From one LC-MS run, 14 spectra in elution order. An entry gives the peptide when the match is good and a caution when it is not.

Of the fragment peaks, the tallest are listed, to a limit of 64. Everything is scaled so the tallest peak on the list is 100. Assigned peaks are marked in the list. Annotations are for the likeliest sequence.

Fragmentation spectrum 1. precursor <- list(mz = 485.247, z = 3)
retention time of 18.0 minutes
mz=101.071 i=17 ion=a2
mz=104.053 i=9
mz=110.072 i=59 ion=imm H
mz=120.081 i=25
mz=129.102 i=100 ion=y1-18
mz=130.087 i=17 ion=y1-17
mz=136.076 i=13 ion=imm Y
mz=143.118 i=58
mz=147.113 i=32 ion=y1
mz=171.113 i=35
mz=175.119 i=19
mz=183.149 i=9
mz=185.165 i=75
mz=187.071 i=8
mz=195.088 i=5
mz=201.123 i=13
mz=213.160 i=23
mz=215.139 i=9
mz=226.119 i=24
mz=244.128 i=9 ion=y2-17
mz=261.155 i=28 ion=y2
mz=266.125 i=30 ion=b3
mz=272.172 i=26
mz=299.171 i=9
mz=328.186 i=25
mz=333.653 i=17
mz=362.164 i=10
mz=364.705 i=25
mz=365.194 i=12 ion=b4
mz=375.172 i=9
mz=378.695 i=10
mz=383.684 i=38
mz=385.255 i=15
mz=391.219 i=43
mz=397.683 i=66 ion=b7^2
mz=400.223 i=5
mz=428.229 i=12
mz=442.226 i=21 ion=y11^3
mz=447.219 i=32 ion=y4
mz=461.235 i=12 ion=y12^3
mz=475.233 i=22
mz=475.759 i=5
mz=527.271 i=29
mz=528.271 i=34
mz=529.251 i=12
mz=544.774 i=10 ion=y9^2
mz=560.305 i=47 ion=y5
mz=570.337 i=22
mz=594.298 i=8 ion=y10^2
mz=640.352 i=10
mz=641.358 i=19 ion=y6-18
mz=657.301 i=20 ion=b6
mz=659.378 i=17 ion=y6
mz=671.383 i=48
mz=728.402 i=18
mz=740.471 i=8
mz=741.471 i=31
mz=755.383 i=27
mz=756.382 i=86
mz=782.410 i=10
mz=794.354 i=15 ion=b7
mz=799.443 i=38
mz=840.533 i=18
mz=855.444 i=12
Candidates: {"AGHVYEHVLGENK picked at isotope +1": "confident, 99%"}
Matched intensity: 37%

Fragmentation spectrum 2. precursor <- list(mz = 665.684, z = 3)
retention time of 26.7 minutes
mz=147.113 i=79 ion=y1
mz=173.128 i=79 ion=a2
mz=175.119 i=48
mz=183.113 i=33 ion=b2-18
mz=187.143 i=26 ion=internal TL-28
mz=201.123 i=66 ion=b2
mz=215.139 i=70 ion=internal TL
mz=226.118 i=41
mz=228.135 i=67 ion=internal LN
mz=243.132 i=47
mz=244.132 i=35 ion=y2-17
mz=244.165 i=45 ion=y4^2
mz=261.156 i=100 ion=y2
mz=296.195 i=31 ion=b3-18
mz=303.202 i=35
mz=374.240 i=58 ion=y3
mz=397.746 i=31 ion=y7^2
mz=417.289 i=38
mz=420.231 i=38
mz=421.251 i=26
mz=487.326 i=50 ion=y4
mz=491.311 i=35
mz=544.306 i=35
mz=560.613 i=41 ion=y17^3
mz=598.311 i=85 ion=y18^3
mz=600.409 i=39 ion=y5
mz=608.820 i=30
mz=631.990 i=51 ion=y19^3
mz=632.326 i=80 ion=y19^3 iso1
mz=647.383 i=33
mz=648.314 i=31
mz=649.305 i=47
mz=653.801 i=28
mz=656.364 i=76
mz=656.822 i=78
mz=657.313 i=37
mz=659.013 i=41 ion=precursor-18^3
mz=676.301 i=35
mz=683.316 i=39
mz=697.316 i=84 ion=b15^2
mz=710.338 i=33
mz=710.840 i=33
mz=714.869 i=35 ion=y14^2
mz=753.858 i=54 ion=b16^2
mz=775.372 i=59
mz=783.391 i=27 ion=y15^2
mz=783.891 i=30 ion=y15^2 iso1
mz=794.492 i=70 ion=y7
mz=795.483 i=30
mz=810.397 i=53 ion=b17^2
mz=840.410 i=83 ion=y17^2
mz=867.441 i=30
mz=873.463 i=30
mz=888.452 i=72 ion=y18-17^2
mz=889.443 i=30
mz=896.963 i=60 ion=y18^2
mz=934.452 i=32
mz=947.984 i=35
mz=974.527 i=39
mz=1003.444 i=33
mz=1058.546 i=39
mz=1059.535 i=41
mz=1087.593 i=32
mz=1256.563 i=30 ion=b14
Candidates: {"VTLGGHSSGGSC[Carbamidomethyl]VGHIILNK picked at isotope +2": "confident, 99%"}
Matched intensity: 57%

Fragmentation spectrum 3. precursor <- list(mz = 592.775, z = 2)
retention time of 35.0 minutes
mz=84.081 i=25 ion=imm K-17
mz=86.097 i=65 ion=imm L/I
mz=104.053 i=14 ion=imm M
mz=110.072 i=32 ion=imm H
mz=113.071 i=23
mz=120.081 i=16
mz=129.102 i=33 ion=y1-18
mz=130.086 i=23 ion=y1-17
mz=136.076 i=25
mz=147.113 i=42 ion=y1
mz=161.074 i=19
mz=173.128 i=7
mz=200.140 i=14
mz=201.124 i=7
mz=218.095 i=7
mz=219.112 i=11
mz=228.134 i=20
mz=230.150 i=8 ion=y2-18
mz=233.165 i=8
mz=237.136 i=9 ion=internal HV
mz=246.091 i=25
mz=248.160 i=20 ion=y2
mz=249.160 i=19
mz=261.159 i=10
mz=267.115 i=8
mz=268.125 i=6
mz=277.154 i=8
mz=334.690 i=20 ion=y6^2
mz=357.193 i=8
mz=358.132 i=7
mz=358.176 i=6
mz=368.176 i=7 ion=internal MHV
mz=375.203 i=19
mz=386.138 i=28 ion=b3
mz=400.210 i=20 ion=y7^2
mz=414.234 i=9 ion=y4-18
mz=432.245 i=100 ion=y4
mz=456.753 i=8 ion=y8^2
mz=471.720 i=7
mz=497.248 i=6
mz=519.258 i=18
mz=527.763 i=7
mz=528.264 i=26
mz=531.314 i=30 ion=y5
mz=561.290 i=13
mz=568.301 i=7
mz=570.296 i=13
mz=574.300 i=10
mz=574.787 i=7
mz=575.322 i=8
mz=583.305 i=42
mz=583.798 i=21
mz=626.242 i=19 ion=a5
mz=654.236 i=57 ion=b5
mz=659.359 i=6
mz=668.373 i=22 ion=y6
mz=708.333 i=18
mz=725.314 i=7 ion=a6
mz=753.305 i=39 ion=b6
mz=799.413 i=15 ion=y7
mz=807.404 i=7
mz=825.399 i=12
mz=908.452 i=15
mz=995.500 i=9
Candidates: {"C[Pyro-carbamidomethyl]EIMHVPSTK": "likely, 75%"}

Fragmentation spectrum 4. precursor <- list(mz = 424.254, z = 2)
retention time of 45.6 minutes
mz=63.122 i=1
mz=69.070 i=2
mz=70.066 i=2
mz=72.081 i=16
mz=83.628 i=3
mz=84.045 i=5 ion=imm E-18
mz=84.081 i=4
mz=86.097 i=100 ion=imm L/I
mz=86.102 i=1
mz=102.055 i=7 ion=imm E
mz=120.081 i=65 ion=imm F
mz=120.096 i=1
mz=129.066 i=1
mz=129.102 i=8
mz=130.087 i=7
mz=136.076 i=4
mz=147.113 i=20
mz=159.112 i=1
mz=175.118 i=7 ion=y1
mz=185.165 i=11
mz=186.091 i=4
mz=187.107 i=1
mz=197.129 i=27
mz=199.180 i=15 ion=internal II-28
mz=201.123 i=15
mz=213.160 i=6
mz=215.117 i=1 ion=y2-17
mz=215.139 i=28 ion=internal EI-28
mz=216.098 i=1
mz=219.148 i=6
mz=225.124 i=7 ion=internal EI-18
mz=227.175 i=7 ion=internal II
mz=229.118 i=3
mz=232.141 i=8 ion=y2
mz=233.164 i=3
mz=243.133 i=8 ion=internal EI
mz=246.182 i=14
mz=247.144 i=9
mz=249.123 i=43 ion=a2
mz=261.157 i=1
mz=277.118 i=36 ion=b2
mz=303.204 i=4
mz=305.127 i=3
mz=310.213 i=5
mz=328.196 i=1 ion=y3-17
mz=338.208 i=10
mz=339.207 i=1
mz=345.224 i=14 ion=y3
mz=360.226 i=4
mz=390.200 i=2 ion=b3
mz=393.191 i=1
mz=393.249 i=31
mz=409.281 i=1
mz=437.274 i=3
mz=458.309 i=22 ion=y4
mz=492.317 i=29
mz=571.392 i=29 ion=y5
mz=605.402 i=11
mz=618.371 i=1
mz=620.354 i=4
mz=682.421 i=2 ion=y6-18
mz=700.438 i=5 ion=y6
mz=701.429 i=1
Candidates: {"FEIILGR": "confident, 99%"}
Matched intensity: 59%

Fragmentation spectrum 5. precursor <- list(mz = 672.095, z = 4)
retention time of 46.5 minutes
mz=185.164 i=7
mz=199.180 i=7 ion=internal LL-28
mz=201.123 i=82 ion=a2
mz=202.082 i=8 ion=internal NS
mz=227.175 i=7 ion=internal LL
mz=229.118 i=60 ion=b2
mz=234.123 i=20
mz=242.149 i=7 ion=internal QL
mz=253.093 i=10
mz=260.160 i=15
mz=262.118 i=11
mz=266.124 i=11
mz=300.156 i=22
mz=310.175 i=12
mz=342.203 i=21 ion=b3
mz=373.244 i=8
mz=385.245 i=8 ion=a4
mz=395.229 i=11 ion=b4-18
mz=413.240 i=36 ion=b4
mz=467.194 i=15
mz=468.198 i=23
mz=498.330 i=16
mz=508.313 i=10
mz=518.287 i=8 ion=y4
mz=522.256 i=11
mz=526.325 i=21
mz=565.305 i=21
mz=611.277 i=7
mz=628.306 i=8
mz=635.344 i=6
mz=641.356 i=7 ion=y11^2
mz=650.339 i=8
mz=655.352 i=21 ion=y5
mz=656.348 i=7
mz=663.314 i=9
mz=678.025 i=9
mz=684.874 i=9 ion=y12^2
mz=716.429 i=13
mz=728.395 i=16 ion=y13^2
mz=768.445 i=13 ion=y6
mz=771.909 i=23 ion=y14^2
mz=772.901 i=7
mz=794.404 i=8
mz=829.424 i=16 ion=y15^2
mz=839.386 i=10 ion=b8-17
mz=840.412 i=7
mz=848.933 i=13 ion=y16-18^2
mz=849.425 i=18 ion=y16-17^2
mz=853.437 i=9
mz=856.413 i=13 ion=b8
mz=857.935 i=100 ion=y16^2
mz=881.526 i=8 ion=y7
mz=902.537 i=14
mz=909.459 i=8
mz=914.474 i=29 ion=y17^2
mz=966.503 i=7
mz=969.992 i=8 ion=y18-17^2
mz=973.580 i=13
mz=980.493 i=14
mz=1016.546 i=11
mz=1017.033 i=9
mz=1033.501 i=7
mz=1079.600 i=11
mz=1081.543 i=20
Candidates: {"DLLANSNQLGDSSSSAELLLHENKK picked at isotope +2": "confident, 99%"}
Matched intensity: 56%

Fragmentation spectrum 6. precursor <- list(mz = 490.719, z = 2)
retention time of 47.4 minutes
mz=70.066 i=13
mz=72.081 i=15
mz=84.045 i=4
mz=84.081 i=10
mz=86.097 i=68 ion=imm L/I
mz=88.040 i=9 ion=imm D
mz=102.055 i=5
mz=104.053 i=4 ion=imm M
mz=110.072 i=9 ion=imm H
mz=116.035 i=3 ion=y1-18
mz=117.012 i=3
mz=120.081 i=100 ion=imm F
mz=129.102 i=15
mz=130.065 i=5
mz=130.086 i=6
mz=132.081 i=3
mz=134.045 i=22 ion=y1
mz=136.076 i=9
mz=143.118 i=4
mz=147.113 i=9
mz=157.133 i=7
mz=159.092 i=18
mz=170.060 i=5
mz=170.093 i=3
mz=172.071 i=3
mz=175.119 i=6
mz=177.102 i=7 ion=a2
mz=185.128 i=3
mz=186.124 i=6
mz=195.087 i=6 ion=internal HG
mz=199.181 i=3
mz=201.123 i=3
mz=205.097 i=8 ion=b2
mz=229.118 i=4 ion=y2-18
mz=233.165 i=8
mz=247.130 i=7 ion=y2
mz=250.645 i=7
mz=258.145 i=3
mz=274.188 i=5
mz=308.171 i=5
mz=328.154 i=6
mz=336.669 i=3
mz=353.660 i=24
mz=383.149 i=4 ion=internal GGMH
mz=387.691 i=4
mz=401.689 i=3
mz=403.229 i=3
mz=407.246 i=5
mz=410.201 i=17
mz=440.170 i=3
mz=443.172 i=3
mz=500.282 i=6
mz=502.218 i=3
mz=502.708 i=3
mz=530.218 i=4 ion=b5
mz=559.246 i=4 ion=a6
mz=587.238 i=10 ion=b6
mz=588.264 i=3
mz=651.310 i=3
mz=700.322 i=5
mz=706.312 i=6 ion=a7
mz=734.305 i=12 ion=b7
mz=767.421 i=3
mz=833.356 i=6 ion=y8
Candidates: {"FGGMHGFLD": "confident, 99%"}
Matched intensity: 51%

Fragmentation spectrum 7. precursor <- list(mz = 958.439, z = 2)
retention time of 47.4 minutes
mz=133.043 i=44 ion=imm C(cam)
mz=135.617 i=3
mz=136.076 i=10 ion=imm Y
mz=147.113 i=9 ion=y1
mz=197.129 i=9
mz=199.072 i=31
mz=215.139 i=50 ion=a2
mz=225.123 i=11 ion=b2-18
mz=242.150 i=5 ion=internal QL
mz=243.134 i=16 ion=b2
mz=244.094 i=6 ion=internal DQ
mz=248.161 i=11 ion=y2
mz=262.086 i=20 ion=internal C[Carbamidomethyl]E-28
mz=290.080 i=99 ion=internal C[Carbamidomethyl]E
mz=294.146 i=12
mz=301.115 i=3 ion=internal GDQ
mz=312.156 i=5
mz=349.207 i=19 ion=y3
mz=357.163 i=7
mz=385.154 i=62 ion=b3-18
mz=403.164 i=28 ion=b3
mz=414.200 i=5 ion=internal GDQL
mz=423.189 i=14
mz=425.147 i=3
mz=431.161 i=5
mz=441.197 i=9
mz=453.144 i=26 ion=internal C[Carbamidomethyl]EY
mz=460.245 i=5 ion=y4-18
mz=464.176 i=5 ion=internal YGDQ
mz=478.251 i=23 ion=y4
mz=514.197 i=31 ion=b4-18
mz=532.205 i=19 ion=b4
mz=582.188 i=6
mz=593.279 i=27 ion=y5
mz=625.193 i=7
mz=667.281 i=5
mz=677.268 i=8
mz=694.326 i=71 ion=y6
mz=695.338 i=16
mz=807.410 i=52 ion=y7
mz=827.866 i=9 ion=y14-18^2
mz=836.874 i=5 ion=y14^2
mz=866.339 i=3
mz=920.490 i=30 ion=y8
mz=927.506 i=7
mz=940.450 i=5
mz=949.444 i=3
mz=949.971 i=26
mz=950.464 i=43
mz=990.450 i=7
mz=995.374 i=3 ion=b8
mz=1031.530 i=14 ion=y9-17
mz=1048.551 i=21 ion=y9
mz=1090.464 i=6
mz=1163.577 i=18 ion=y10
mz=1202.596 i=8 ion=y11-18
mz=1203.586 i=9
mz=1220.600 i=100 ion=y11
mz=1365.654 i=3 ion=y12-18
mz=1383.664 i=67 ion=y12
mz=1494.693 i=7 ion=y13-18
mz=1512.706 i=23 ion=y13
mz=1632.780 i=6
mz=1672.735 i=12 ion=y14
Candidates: {"EIC[Carbamidomethyl]EYGDQLLTDETTK picked at isotope +1": "confident, 99%"}
Matched intensity: 79%

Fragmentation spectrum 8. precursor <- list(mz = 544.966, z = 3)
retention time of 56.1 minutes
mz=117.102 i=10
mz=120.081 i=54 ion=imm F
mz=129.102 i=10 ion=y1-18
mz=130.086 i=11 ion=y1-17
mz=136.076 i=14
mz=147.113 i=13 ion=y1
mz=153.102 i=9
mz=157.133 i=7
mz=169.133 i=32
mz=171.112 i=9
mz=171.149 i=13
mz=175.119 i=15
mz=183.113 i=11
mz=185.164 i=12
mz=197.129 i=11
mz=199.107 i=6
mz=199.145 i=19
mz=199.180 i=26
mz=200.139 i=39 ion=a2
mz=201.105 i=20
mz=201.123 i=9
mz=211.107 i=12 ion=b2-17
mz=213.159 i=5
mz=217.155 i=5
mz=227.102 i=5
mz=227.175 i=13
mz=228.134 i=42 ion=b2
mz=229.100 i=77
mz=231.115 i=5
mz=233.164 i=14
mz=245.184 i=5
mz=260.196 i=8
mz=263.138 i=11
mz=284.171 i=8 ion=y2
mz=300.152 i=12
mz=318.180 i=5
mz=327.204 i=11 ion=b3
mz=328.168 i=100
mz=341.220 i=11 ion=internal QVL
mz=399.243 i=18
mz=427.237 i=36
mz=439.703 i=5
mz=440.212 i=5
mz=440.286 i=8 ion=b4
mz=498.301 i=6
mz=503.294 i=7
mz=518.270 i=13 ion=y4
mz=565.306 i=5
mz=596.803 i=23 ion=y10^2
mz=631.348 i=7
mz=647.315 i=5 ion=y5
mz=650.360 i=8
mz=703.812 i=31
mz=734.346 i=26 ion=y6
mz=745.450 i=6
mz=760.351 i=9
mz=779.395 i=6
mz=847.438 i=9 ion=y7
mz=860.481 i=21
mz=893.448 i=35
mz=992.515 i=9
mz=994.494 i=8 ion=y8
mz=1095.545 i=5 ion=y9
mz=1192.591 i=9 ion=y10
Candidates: {"VQVLPTFLSESFHK picked at isotope +1": "confident, 99%"}
Matched intensity: 31%

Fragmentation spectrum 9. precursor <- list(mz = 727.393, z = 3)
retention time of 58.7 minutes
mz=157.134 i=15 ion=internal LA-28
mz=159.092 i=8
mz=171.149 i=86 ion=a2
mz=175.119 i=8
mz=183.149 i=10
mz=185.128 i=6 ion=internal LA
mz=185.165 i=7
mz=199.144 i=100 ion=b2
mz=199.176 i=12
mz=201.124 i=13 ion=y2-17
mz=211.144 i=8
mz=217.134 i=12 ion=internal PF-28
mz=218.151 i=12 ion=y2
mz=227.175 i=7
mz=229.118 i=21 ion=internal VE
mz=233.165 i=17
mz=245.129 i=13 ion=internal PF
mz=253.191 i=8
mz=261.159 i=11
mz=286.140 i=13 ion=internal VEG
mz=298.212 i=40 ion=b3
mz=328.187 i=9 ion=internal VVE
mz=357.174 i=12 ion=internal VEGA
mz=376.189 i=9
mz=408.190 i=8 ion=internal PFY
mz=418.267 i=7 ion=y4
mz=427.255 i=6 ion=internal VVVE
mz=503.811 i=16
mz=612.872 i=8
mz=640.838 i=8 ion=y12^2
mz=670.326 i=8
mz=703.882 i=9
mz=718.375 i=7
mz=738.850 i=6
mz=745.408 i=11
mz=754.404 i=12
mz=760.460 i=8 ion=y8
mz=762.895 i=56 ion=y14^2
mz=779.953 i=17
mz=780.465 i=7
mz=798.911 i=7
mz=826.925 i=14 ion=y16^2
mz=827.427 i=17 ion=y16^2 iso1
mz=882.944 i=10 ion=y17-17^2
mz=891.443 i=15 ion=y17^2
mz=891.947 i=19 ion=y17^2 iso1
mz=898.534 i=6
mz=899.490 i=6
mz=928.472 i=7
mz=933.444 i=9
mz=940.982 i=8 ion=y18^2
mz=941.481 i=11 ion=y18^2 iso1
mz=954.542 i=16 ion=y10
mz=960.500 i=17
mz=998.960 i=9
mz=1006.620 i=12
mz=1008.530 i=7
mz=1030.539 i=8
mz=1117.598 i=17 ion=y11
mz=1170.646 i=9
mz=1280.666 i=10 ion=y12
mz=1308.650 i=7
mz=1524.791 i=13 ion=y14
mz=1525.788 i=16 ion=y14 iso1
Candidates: {"VVVVEGAPFYYGHSLAASLAK picked at isotope +2": "confident, 99%"}
Matched intensity: 67%

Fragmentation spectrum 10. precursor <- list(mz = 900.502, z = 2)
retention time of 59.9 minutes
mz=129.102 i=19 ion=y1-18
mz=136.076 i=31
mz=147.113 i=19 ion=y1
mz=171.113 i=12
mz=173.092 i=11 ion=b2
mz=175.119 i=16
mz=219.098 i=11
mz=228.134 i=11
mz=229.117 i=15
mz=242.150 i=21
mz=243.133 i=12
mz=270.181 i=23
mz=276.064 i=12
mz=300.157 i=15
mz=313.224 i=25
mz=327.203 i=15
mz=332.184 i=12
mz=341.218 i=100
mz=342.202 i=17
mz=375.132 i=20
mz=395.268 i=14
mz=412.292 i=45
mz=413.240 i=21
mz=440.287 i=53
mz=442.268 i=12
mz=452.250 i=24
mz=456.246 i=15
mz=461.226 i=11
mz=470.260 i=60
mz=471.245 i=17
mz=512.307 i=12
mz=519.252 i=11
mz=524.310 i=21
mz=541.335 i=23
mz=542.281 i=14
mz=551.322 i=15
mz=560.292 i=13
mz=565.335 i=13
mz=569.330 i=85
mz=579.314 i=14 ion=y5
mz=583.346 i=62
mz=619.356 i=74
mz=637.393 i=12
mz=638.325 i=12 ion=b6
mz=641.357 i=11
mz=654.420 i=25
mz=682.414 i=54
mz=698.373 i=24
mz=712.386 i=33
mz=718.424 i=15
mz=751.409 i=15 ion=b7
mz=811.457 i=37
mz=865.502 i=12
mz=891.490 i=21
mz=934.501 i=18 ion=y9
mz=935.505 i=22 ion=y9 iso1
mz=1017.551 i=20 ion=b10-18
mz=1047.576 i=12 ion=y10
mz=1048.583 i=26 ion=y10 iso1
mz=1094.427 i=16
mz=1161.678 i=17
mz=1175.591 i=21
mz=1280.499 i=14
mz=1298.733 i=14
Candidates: {"TALNTHLIGNAIGDFIK picked at isotope +2": "likely, 70%"}

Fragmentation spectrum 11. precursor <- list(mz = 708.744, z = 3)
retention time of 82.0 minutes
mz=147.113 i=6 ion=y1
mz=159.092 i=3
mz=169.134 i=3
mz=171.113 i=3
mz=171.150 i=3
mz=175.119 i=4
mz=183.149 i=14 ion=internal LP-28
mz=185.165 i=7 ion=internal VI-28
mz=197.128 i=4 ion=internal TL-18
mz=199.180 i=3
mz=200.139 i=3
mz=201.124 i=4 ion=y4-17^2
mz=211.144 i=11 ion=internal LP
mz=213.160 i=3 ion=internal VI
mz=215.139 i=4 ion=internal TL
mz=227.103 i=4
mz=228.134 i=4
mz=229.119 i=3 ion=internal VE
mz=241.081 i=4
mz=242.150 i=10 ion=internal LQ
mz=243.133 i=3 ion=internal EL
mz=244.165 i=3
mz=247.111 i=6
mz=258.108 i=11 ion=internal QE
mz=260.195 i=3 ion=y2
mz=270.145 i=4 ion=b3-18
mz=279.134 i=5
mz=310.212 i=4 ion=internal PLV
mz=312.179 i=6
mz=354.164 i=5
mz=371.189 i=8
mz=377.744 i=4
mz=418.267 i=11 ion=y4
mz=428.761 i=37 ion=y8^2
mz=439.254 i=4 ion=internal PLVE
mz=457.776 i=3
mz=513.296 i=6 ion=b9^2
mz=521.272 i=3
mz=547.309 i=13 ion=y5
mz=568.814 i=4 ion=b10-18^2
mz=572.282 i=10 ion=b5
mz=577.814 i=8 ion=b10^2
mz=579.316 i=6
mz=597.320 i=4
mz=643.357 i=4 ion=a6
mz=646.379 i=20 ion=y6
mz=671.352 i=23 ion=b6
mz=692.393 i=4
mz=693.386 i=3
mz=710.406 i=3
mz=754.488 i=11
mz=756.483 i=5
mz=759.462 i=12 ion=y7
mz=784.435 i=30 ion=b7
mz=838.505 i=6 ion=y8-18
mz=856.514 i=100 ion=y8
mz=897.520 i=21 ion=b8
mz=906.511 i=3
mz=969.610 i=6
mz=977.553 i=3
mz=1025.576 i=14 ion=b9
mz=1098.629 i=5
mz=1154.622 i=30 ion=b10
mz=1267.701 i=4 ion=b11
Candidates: {"SSLFHVILQELPLVEGTLK picked at isotope +1": "confident, 99%"}
Matched intensity: 77%

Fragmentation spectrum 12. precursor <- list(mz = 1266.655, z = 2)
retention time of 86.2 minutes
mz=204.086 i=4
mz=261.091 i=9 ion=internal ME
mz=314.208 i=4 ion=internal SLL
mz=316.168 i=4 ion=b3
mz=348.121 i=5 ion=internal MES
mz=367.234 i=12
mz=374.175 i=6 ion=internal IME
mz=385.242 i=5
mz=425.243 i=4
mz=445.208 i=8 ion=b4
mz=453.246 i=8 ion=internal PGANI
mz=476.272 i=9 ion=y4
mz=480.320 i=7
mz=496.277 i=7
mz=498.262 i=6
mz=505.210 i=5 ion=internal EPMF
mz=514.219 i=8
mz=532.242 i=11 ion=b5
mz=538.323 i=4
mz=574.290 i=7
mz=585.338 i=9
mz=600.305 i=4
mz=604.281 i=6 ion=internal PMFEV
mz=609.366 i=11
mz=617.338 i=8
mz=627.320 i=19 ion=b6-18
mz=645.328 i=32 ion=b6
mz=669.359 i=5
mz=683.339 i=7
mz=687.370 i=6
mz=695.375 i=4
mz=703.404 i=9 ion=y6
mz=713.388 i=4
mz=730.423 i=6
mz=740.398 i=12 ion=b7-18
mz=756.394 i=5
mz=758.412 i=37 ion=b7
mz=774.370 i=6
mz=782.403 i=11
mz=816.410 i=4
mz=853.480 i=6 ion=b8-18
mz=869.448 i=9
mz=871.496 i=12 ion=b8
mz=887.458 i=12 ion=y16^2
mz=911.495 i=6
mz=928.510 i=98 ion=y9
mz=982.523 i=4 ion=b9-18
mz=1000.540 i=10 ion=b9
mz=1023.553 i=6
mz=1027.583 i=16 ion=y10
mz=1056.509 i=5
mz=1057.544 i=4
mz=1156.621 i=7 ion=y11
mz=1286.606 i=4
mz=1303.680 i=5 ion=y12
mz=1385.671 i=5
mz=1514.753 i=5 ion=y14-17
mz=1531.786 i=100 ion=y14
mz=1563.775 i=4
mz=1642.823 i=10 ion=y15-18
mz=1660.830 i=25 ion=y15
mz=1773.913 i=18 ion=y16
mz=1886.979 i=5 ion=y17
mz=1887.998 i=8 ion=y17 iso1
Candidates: {"AIMESLLLEPMFEVPGANITEVK picked at isotope +1": "confident, 99%"}
Matched intensity: 73%

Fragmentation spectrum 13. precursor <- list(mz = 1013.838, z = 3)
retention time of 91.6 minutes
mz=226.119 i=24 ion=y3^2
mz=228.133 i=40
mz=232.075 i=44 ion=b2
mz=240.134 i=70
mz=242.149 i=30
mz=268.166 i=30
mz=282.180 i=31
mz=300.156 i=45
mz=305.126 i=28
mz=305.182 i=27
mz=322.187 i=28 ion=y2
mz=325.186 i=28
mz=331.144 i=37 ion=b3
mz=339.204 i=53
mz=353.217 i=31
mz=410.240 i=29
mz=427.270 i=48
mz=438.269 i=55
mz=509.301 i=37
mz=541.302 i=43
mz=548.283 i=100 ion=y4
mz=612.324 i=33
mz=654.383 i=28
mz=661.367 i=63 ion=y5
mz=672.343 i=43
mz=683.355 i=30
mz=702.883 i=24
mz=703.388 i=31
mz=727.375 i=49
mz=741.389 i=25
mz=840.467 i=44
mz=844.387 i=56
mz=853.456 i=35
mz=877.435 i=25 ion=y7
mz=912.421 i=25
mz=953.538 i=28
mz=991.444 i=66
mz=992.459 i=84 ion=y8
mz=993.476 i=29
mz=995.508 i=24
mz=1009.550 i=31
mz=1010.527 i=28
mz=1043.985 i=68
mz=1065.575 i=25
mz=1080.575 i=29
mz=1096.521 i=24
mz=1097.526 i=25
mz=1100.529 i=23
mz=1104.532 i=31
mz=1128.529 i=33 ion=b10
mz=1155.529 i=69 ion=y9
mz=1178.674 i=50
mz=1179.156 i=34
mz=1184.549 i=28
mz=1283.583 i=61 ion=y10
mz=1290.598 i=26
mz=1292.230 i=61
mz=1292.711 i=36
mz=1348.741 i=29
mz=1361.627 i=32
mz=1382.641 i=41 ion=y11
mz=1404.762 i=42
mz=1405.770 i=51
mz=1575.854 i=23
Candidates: {"AC[Carbamidomethyl]VVDDNLQLITEAIVQYDTDLPEFR picked at isotope +2": "probable, 90%"}
Matched intensity: 24%

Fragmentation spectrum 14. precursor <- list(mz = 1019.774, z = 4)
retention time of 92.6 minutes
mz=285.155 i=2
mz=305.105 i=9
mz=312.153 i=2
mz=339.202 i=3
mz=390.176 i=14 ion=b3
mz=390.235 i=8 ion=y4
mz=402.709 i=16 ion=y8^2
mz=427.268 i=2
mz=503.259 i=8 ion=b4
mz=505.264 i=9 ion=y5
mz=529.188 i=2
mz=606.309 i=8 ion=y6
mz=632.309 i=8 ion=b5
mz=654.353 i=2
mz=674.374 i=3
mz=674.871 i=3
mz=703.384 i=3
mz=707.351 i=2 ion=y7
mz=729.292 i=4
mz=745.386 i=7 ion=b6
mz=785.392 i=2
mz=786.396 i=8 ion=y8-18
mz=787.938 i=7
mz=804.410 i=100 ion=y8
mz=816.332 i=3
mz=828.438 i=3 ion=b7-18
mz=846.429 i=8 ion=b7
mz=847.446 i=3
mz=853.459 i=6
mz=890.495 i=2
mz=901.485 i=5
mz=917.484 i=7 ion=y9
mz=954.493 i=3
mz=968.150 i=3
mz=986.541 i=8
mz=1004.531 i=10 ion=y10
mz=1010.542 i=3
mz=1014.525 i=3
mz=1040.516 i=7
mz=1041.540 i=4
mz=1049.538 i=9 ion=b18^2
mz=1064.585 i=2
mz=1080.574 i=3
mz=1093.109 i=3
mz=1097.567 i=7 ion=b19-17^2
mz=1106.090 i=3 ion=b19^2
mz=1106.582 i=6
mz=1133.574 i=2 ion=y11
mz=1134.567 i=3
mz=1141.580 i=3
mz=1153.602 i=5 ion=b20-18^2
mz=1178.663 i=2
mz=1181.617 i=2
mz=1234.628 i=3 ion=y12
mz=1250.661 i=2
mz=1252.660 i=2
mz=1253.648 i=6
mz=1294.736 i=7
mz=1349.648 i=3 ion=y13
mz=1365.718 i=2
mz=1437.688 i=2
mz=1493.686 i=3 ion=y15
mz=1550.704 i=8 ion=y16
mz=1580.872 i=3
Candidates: {"NFQLELTPEEIRDLTLNALISLGGSDTESIPTTN[Deamidated]GVSK picked at isotope +2": "probable, 90%"}
Matched intensity: 65%

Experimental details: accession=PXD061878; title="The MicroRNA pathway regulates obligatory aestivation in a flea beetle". Sample species: Psylliodes chrysocephalus. Cleavage enzyme: trypsin. Spectra from Q Exactive, fragmentation method HCD.